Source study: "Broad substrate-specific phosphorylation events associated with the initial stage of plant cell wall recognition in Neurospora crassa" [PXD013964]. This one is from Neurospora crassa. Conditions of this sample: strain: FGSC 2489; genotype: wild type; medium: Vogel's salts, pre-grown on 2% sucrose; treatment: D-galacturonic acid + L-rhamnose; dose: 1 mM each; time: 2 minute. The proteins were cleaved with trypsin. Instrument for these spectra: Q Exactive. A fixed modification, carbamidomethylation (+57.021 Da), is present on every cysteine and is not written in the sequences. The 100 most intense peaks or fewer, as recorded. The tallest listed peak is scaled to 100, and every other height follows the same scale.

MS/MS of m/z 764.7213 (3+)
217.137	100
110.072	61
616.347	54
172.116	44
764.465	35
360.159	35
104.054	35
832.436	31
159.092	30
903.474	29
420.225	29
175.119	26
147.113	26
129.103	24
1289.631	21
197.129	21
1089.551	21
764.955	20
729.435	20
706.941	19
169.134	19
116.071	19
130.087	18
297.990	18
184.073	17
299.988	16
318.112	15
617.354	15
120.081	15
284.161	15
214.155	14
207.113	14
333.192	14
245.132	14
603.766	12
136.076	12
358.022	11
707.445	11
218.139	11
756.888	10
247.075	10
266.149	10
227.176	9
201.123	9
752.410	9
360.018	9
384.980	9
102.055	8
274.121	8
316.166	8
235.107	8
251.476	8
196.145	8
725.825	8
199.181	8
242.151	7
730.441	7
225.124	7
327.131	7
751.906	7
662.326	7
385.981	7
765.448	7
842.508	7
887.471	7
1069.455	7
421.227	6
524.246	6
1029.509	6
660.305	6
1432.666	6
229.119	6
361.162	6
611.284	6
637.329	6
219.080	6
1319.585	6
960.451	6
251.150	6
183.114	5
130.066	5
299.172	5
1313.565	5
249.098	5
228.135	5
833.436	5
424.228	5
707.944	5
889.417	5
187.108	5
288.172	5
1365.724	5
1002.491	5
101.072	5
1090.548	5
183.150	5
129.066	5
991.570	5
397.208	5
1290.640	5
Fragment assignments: [(147.113, "y1 +K"), (333.192, "y2 +W"), (420.225, "y3 +S"), (616.347, "y5 +PV"), (729.435, "y6 +L"), (842.508, "y7 +I"), (751.906, "y13++"), (245.132, "b2 +MI"), (360.159, "b3 +D"), (725.825, "b13++"), (129.103, "y1-H2O"), (130.087, "y1-NH3"), (316.166, "y2-NH3"), (217.137, "a2"), (266.149, "PVS-H2O internal"), (284.161, "PVS internal"), (318.112, "DMA internal"), (102.055, "imm E"), (104.054, "imm M"), (110.072, "imm H"), (159.092, "imm W"), (218.139, "a2 isotope"), (361.162, "b3 isotope"), (421.227, "y3 isotope"), (617.354, "y5 isotope"), (730.441, "y6 isotope"), (752.410, "y13++ isotope")]
Best candidate: MIDMALDHGSLEHILPVSWK [99%]
PTMs: none; Formula: C103H162N26O29S2; Mass error: -0.9 ppm; Intensity explained: 43%; Cleavages seen: 9 of 19; Protein: Nicotinate-nucleotide pyrophosphorylase [carboxylating] (NCU02998, V5IRG7); Protein positions: 1-20; Taxon: Neurospora crassa; Observed mass: 2291.142 Da; Order taken from the database: M1-I2, M4-D7, H8-H13, P16-V17